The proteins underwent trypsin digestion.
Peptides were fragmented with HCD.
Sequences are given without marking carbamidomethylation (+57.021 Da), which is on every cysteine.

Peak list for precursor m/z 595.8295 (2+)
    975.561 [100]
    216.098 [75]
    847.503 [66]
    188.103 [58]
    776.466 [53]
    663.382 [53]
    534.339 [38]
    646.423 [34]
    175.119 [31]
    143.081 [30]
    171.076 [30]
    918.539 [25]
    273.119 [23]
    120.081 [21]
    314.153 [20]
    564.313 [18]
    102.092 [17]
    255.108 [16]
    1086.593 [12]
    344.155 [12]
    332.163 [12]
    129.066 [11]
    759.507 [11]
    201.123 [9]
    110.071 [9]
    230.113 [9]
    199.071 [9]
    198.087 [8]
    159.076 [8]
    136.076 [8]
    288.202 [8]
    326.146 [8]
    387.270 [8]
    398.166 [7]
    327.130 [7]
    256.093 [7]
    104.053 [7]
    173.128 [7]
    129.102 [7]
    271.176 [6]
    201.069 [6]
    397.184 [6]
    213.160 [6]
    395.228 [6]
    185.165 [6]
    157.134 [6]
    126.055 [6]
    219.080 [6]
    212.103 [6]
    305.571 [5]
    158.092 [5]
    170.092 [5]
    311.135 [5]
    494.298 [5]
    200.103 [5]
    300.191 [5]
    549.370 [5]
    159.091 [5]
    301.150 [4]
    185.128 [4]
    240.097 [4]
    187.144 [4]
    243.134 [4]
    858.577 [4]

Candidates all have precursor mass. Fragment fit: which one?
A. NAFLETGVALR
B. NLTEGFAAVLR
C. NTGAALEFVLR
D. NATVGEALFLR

Option: C; peptide: NTGAALEFVLR. Matched b and y ions stand at 2 for A, 3 for B, 12 for C and 2 for D.

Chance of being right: 0.99
Peak labels: imm(F) = 120.081, int(GA) = 129.066, int(AA) = 143.081, int(AL-CO) = 157.134, y1-NH3 = 158.092, int(TG) = 159.076, y1 = 175.119, int(AL) = 185.128, int(VL-CO) = 185.165, a2 = 188.103, b2-H2O = 198.087, b2-NH3 = 199.071, int(GAA) = 200.103, int(TGA-H2O) = 212.103, int(VL) = 213.160, b2 = 216.098, int(TGA) = 230.113, int(LE) = 243.134, b3-H2O = 255.108, b3-NH3 = 256.093, y2-NH3 = 271.176, b3 = 273.119, y2 = 288.202, int(TGAA) = 301.150, b4-H2O = 326.146, b4-NH3 = 327.130, b4 = 344.155, y3 = 387.270, b5-H2O = 397.184, b5-NH3 = 398.166, y4 = 534.339, y5 = 663.382, y6 = 776.466, y7 = 847.503, y8 = 918.539, y9 = 975.561